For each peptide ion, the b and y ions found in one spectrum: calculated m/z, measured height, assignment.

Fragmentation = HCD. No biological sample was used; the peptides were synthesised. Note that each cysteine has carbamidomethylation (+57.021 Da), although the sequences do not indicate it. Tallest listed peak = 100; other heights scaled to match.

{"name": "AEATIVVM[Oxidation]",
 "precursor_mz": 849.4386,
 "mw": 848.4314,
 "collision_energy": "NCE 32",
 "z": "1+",
 "data": [[166.053, 100, "y1"], [265.122, 92, "y2"], [373.172, 81, "b4"], [201.087, 51, "b2"], [272.124, 48, "b3"], [486.256, 46, "b5"], [364.190, 33, "y3"], [585.324, 25, "b6"], [477.274, 8, "y4"], [684.393, 3, "b7"]]}

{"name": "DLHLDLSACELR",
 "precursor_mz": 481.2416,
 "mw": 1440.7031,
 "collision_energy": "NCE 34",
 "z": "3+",
 "data": [[577.276, 100, "y4"], [594.288, 71, "b5"], [366.177, 61, "b3"], [648.313, 56, "y5"], [288.203, 45, "y2"], [417.246, 40, "y3"], [479.261, 24, "b4"], [175.119, 22, "y1"], [707.372, 22, "b6"], [735.345, 18, "y6"], [289.142, 15, "y4++"], [794.404, 8, "b7"], [324.660, 4, "y5++"], [229.118, 2, "b2"], [297.648, 2, "b5++"], [397.706, 2, "b7++"], [848.429, 2, "y7"], [865.441, 1, "b8"]]}

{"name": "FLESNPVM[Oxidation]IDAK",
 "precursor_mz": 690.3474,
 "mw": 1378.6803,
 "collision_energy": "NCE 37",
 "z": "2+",
 "data": [[261.160, 100, "b2"], [789.417, 56, "y7"], [218.150, 54, "y2"], [333.177, 38, "y3"], [593.296, 37, "y5"], [446.261, 33, "y4"], [147.113, 17, "y1"], [395.212, 17, "y7++"], [390.202, 15, "b3"], [990.492, 11, "y9"], [692.365, 10, "y6"], [1119.535, 8, "y10"], [903.460, 7, "y8"], [477.234, 4, "b4"], [591.277, 2, "b5"]]}

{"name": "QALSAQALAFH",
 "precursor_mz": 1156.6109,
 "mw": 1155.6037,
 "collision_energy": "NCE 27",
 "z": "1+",
 "data": [[854.473, 100, "b9"], [1001.541, 82, "b10"], [558.303, 75, "y5"], [487.266, 73, "y4"], [670.352, 62, "b7"], [303.145, 61, "y2"], [156.077, 44, "y1"], [844.431, 42, "y8"], [686.362, 39, "y6"], [471.256, 35, "b5"], [757.399, 34, "y7"], [374.182, 28, "y3"], [957.515, 27, "y9"], [599.315, 25, "b6"], [783.436, 23, "b8"], [313.187, 18, "b3"], [400.219, 16, "b4"], [200.103, 10, "b2"], [1028.552, 8, "y10"]]}

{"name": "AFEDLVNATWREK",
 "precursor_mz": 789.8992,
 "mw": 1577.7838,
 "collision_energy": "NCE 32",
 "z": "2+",
 "data": [[904.464, 100, "y7"], [790.421, 83, "y6"], [1003.532, 63, "y8"], [219.113, 48, "b2"], [463.182, 38, "b4"], [719.383, 27, "y5"], [1231.643, 25, "y10"], [1116.616, 20, "y9"], [1360.686, 19, "y11"], [576.266, 17, "b5"], [618.336, 15, "y4"], [680.846, 15, "y11++"], [432.257, 10, "y3"], [348.155, 9, "b3"], [616.325, 9, "y10++"], [754.381, 8, "y12++"], [558.812, 7, "y9++"], [675.335, 6, "b6"], [147.113, 4, "y1"], [502.270, 4, "y8++"], [860.415, 3, "b8"], [276.155, 2, "y2"], [452.735, 2, "y7++"], [1303.643, 2, "b11"], [1432.686, 1, "b12"]]}

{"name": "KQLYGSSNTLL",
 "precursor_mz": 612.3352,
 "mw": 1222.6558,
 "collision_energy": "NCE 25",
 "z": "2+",
 "data": [[979.484, 100, "b9"], [490.246, 96, "b9++"], [245.186, 40, "y2"], [132.102, 33, "y1"], [533.308, 28, "b4"], [546.788, 28, "b10++"], [1092.568, 26, "b10"], [878.437, 22, "b8"], [370.245, 18, "b3"], [691.362, 10, "y7"], [439.722, 8, "b8++"], [590.330, 8, "b5"], [764.394, 6, "b7"], [854.425, 6, "y8"], [677.362, 5, "b6"]]}

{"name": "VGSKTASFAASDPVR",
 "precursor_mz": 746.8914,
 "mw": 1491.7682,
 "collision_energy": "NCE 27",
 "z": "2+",
 "data": [[371.240, 100, "y3"], [1121.559, 79, "y11"], [1122.543, 79, "b12"], [949.474, 52, "y9"], [1020.511, 52, "y10"], [715.373, 33, "y7"], [862.442, 31, "y8"], [697.357, 29, "y14++"], [668.846, 26, "y13++"], [473.272, 24, "b5"], [544.309, 24, "b6"], [625.330, 24, "y12++"], [372.224, 21, "b4"], [644.336, 21, "y6"], [778.409, 17, "b8"], [573.299, 14, "y5"], [631.341, 12, "b7"], [920.484, 12, "b10"], [175.119, 10, "y1"], [849.446, 10, "b9"], [659.836, 7, "b14++"], [486.267, 5, "y4"]]}

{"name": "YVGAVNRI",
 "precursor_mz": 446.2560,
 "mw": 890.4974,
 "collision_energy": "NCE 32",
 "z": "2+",
 "data": [[629.373, 100, "y6"], [728.441, 12, "y7"], [263.139, 7, "b2"], [501.314, 6, "y4"], [572.352, 5, "y5"], [320.160, 3, "b3"], [402.246, 3, "y3"]]}

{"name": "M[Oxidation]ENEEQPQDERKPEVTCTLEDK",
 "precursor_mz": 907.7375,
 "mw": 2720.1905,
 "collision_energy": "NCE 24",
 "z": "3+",
 "data": [[972.970, 100, "y16++"], [262.140, 33, "y2"], [802.901, 33, "y13++"], [1223.064, 33, "y20++"], [277.085, 17, "b2"], [777.272, 17, "b6"], [1037.000, 17, "y17++"], [1101.521, 17, "y18++"]]}

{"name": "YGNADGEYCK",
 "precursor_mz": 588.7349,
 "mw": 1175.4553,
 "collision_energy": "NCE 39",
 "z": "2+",
 "data": [[307.143, 100, "y2"], [470.207, 56, "y3"], [656.271, 49, "y5"], [221.092, 41, "b2"], [335.135, 27, "b3"], [771.298, 26, "y6"], [147.113, 17, "y1"], [1013.399, 17, "y9"], [842.335, 16, "y7"], [599.249, 7, "y4"], [956.378, 7, "y8"], [406.172, 4, "b4"]]}

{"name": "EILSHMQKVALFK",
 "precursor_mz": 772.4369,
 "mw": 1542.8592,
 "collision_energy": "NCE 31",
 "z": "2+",
 "data": [[294.181, 100, "y2"], [651.374, 94, "y11++"], [243.134, 65, "b2"], [964.565, 64, "y8"], [594.832, 62, "y10++"], [1188.656, 58, "y10"], [551.315, 52, "y9++"], [147.113, 50, "y1"], [478.302, 45, "y4"], [1101.624, 37, "y9"], [1137.609, 33, "b10"], [1250.693, 32, "b11"], [407.265, 31, "y3"], [833.524, 30, "y7"], [711.349, 28, "b6"], [839.408, 27, "b7"], [707.916, 22, "y12++"], [1301.740, 21, "y11"], [580.309, 20, "b5"], [699.384, 18, "b12++"], [705.466, 17, "y6"], [356.218, 16, "b3"], [967.503, 16, "b8"], [577.371, 15, "y5"], [1066.571, 14, "b9"], [443.250, 8, "b4"], [533.789, 6, "b9++"], [625.850, 6, "b11++"]]}

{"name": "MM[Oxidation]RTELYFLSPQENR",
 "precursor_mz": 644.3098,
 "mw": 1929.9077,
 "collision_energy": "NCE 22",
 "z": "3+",
 "data": [[643.316, 100, "y5"], [730.348, 79, "y6"], [322.162, 48, "y5++"], [544.749, 43, "b8++"], [365.678, 30, "y6++"], [843.432, 25, "y7"], [601.291, 24, "b9++"], [1088.490, 22, "b8"], [941.422, 19, "b7"], [471.215, 14, "b7++"], [778.359, 10, "b6"], [990.500, 9, "y8"], [1201.574, 7, "b9"], [1288.606, 7, "b10"], [422.220, 6, "y7++"], [495.754, 6, "y8++"], [546.263, 6, "y4"], [389.683, 4, "b6++"], [418.204, 4, "y3"], [289.162, 3, "y2"], [665.275, 3, "b5"], [175.119, 1, "y1"], [577.285, 1, "y9++"]]}